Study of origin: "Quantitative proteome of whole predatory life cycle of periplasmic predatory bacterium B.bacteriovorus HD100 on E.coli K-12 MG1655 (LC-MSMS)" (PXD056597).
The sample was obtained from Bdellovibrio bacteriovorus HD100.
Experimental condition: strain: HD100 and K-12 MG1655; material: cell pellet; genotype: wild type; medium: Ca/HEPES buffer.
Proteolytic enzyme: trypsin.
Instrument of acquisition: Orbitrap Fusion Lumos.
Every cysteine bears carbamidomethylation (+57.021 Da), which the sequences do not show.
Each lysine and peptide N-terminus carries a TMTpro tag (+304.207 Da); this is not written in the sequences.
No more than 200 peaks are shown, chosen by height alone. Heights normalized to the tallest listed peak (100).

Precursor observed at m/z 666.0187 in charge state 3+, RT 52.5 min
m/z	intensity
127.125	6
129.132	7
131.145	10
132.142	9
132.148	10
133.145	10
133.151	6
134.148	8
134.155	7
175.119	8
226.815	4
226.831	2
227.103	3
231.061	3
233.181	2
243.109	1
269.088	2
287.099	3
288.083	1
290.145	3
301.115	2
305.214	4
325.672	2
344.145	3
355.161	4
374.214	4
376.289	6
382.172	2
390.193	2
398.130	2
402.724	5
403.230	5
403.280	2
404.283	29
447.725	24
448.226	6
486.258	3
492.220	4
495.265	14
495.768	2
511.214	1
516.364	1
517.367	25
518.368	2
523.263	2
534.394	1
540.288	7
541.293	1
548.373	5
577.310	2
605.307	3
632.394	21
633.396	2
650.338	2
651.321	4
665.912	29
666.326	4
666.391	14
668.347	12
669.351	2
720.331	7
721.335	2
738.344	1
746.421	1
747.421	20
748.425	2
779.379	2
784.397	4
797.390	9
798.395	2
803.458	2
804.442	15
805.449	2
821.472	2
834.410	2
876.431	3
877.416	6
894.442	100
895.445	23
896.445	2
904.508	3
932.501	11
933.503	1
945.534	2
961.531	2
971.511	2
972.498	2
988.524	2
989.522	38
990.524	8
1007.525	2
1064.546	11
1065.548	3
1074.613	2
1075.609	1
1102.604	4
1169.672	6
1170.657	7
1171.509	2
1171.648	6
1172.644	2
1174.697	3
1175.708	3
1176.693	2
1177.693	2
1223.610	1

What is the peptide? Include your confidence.
VIDDGQGIPEQHLDR (99%)

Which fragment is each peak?
y7	894.44
b7	989.52
b1	404.28
b2	517.37
y7 2+	447.73
y7 iso1	895.45
b3	632.39
b4	747.42
b5	804.44
y8-H2O 2+	495.27
y5	668.35
y9	1064.55
b6	932.50
reporter ion	132.15
reporter ion	133.15
reporter ion	131.15
reporter ion	132.14
y6	797.39
b7 iso1	990.52
y1	175.12
reporter ion	134.15
y4	540.29
PEQHLD internal	720.33
reporter ion	129.13
reporter ion	134.16
y7-NH3	877.42
reporter ion	133.15
reporter ion	127.13
a1	376.29
y7 2+ iso1	448.23
b8	1102.60
PEQH internal	492.22
whole tag	305.21
PEQ internal	355.16
y5-NH3	651.32
IDD internal	344.15
y2	290.15
PE internal	227.10
DD internal	231.06
PEQHL internal	605.31
a6	904.51
y7-H2O	876.43
y9 iso1	1065.55
b2 iso1	518.37
y8-H2O 2+ iso1	495.77
y5 iso1	669.35
b4 iso1	748.43
y6-H2O 2+	390.19
b3 iso1	633.40
a8	1074.61
b5 iso1	805.45
y5-H2O 2+	325.67
y8	1007.53
b7-NH3	972.50
b7-H2O	971.51
y6 iso1	798.40
DGQ internal	301.12
y7 iso2	896.45
a7	961.53
PEQHLD internal iso1	721.34
y4-NH3	523.26
y6-H2O	779.38
y5-H2O	650.34
DDG internal	288.08
b6 iso1	933.50
GQG internal	243.11
y4 iso1	541.29
a8 iso1	1075.61

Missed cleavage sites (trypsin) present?
Missed cleavages: none.